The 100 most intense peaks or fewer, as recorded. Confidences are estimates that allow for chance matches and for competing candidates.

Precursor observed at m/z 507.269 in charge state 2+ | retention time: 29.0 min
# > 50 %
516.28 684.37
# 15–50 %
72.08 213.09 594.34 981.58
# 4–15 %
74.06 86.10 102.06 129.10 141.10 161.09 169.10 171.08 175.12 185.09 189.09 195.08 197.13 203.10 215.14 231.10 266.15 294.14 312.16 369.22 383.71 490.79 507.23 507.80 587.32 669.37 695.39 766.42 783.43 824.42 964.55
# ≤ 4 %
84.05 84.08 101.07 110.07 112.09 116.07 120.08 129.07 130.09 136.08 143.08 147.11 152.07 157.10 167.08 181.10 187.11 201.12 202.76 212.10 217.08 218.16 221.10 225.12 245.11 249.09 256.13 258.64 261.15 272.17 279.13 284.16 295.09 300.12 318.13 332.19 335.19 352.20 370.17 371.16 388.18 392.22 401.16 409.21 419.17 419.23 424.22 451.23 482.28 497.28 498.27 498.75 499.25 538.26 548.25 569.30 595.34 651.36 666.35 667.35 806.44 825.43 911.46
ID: ETVPAPSANK
Estimated confidence: secure, 99%
Calculated monoisotopic mass: 1012.5189 Da | Explained intensity: 56% | Backbone bonds with an ion: 8 of 9 | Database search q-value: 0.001 | Organism: Homo sapiens | Measured neutral mass: 1012.523 Da
Fragment assignments: 684.37 y(7), 516.28 y(5), 213.09 b(2)-H2O, 72.08 imm(V), 231.10 b(2), 169.10 int. PA, 312.16 b(3)-H2O, 141.10 int. PA-CO, 587.32 y(6), 197.13 int. VP, 185.09 int. PS, 783.43 y(8), 129.10 y(1)-H2O, 102.06 a(1), 203.10 a(2), 74.06 imm(T), 266.15 int. PAP, 499.25 y(5)-NH3, 84.08 imm(K-NH3), 261.15 y(2), 84.05 imm(E-H2O), 201.12 int. TV, 258.64 y(5)^2+, 370.17 int. PSAN, 332.19 y(3), 538.26 int. PAPSAN, 256.13 int. APS, 157.10 int. PS-CO, 147.11 y(1), 392.22 y(8)^2+, 419.23 y(4), 409.21 b(4)-H2O, 424.22 int. PAPSA, 569.30 y(6)-H2O, 167.08 int. PS-H2O, 498.75 prec-NH3^2+, 130.09 y(1)-NH3

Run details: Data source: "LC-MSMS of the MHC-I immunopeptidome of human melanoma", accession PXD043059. Material from Homo sapiens was analysed. Sample details: extract: MHC class I immunoprecipitated peptides. The peptides were not produced by a protease digestion step. Instrument of acquisition: orbitrap.